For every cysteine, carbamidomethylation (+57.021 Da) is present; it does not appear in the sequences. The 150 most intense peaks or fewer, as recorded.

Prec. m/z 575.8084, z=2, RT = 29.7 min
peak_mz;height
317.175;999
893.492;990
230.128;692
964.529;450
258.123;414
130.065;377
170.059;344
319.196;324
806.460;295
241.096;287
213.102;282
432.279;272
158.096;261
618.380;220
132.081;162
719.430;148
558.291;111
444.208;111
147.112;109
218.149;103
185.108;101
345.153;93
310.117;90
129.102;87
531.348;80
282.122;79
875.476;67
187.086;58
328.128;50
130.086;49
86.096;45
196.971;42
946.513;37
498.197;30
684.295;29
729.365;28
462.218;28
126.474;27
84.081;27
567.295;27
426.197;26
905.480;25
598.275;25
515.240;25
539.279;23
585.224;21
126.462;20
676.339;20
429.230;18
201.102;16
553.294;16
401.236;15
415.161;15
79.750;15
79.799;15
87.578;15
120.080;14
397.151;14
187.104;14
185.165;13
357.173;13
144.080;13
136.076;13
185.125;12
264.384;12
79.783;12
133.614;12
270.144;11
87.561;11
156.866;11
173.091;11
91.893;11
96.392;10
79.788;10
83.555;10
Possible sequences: {"WASSTSVITAK": "99%"}
Mods: none; Calculated mass: 1149.6030 Da; Precursor mass error: -0.6 ppm; Explained intensity: 53%; Bonds covered: 10 of 10; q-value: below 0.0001; Protein's organism: Sordaria macrospora; Observed mass: 1149.602 Da
Assigned peaks: 84.081 -> imm(K-NH3), 86.096 -> imm(L/I), 129.102 -> y1-H2O+, 130.086 -> y1-NH3+, 147.112 -> y1+, 173.091 -> int TA, 218.149 -> y2+, 230.128 -> a2+, 258.123 -> b2+, 319.196 -> y3+, 345.153 -> b3+, 401.236 -> int TSVI, 432.279 -> y4+, 531.348 -> y5+, 567.295 -> precursor-NH3++, 618.380 -> y6+, 719.430 -> y7+, 806.460 -> y8+, 875.476 -> y9-H2O+, 893.492 -> y9+, 946.513 -> y10-H2O+, 964.529 -> y10+

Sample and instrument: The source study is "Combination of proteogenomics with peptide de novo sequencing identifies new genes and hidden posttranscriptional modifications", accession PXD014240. The material is from Sordaria macrospora. Recorded for this sample: strain: R19027 (wild type); genotype: wild type; genome: PRJNA391581; material: mycelium; time: 7 days; medium: BMM liquid medium; method: trypsin digestion, pH 8. Protein digestion was performed with trypsin.